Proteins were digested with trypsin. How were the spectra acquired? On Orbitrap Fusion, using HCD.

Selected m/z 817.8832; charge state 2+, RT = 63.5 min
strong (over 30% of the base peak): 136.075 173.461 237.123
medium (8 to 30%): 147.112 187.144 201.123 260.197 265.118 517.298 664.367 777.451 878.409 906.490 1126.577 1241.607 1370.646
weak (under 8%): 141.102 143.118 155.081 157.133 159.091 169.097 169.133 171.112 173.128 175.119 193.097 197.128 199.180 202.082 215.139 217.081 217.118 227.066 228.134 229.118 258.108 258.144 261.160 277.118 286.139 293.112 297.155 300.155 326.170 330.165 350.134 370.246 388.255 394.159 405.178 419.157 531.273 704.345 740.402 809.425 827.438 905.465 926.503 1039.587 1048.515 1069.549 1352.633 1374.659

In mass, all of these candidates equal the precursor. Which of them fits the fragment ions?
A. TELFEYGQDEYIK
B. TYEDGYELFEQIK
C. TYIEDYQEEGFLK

Choice B, TYEDGYELFEQIK. Totals of matched b and y ions: 2 for A, 13 for B and 4 for C.

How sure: secure
Peaks accounted for: imm. Y at 136.075, y1 at 147.112, a2 at 237.123, int EQ at 258.108, y2 at 260.197, int LF at 261.160, b2 at 265.118, int FE at 277.118, int YE at 293.112, int GYE at 350.134, y3-H2O at 370.246, y3 at 388.255, b3 at 394.159, int FEQ at 405.178, y4 at 517.298, y5 at 664.367, y6 at 777.451, y7 at 906.490, y8 at 1069.549, y9 at 1126.577, y10 at 1241.607, y11-H2O at 1352.633, y11 at 1370.646